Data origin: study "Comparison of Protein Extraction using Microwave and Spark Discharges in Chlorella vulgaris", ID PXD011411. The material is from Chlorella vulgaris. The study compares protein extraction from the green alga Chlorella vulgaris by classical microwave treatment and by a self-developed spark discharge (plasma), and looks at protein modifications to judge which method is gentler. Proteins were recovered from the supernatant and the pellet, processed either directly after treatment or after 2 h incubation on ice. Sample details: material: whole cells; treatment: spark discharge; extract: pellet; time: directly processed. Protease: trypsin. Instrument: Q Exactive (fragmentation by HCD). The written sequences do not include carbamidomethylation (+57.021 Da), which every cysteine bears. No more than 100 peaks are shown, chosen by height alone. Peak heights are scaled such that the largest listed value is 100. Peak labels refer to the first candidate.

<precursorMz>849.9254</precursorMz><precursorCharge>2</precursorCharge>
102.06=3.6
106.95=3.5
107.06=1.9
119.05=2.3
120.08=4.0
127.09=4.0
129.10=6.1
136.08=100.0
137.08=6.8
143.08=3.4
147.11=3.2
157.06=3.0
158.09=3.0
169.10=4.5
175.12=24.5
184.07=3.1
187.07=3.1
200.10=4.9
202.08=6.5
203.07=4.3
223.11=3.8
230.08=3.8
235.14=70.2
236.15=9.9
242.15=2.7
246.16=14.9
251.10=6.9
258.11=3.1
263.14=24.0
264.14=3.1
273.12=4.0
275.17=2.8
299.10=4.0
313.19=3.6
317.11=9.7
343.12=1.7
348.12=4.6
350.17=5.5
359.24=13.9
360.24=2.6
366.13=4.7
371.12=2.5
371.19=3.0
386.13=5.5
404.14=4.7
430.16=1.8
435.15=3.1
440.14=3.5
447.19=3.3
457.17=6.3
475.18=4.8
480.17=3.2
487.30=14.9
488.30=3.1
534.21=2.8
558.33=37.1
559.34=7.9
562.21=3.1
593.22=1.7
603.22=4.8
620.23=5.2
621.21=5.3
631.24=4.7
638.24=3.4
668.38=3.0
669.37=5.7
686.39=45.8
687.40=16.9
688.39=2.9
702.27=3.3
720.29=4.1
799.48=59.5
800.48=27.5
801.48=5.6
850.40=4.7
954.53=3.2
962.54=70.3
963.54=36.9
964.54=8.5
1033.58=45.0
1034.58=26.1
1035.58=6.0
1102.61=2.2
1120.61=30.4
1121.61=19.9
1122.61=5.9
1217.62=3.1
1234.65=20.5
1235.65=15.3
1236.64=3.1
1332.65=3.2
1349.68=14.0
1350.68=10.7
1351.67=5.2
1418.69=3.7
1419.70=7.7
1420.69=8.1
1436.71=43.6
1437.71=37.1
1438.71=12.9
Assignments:
m/z 175.12: y1 +R
m/z 246.16: y2 +A
m/z 359.24: y3 +L
m/z 487.30: y4 +Q
m/z 558.33: y5 +A
m/z 686.39: y6 +Q
m/z 799.48: y7 +L
m/z 962.54: y8 +Y
m/z 1033.58: y9 +A
m/z 1120.61: y10 +S
m/z 1234.65: y11 +N
m/z 1349.68: y12 +D
m/z 1436.71: y13 +S
m/z 263.14: b2 +VY
m/z 350.17: b3 +S
m/z 158.09: y1-NH3
m/z 669.37: y6-NH3
m/z 1102.61: y10-H2O
m/z 1217.62: y11-NH3
m/z 1332.65: y12-NH3
m/z 447.19: b4-H2O
m/z 562.21: b5-NH3
m/z 720.29: b7-NH3
m/z 235.14: a2
m/z 184.07: internal NS-H2O
m/z 200.10: internal QA
m/z 202.08: internal NS
m/z 203.07: internal SD
m/z 223.11: internal YS-CO
m/z 230.08: internal DN
m/z 242.15: internal LQ
m/z 251.10: internal YS
m/z 273.12: internal NSA
m/z 299.10: internal SDN-H2O
m/z 313.19: internal LQA
m/z 317.11: internal SDN
m/z 348.12: internal YSD-H2O
m/z 366.13: internal YSD
m/z 404.14: internal SDNS
m/z 480.17: internal YSDN
m/z 136.08: Y immonium
m/z 137.08: Y immonium iso1
m/z 236.15: a2 iso1
m/z 264.14: b2 iso1
m/z 360.24: y3 iso1
m/z 488.30: y4 iso1
m/z 559.34: y5 iso1
m/z 687.40: y6 iso1
m/z 800.48: y7 iso1
m/z 801.48: y7 iso2
m/z 963.54: y8 iso1
m/z 964.54: y8 iso2
m/z 1034.58: y9 iso1
m/z 1035.58: y9 iso2
m/z 1121.61: y10 iso1
m/z 1122.61: y10 iso2
m/z 1235.65: y11 iso1
m/z 1350.68: y12 iso1
m/z 1437.71: y13 iso1
m/z 1438.71: y13 iso2
Rank 1: VYSDNSAYLQAQLAR
P(correct): 0.99
Could also be: n/a
Modifications: none; Precursor mass error: -0.6 ppm; Intensity explained: 87%